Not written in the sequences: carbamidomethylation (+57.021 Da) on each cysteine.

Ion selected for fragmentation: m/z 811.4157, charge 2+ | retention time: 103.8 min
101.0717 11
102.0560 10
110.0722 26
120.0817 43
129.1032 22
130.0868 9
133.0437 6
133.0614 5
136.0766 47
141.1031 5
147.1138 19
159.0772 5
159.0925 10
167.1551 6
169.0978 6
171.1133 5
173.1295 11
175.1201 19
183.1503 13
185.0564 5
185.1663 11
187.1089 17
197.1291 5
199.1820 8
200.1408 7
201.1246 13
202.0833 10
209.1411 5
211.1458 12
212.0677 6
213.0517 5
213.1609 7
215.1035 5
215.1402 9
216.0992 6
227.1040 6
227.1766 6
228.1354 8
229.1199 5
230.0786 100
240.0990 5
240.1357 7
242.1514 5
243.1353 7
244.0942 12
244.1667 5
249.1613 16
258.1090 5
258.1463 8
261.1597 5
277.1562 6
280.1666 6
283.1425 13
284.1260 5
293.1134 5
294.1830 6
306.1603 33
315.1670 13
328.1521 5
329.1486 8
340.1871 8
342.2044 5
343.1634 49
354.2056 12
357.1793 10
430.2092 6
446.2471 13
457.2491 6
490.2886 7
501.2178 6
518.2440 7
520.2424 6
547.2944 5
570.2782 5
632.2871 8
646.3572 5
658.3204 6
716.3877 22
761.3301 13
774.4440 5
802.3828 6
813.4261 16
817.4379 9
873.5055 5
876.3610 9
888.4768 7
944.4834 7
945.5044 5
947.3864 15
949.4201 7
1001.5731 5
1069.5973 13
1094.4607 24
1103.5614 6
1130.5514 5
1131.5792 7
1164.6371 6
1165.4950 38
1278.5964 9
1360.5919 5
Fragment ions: 175.1201: y1, 774.4440: y7, 873.5055: y8, 1001.5731: y9, 1164.6371: y10, 230.0786: b2, 329.1486: b3, 212.0677: b2-H2O, 213.0517: b2-NH3, 202.0833: a2, 101.0717: imm(Q), 102.0560: imm(E), 136.0766: imm(Y)
Leading candidate: NDVEYQVSQAILSR 99%
Calculated mass: 1620.8107 Da
Error: +3.8 ppm
Cleavages seen: 7 of 13
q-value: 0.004
Source protein: Slk19p (KER1, Q5ADT0)
Position in protein: 683-696
Organism: Candida albicans
Precursor neutral mass: 1620.817 Da
Order not shown by the fragments: N1-D2, S8-S13
Probable second peptide in the scan: DNLIAFADENPDMR/2 at m/z 810.87, with 306.1603: y2, 343.1634: b3, 761.3301: y6, 947.3864: y8, 1094.4607: y9, 1165.4950: y10

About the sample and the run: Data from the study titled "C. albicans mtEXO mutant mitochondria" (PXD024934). The sample was obtained from Candida albicans. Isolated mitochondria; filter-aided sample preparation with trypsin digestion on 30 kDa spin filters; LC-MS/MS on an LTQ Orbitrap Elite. Sample details: material: isolated mitochondria; extract: FASP trypsin digest. The proteins were cleaved with trypsin. Spectra from LTQ Orbitrap Elite, fragmentation method HCD.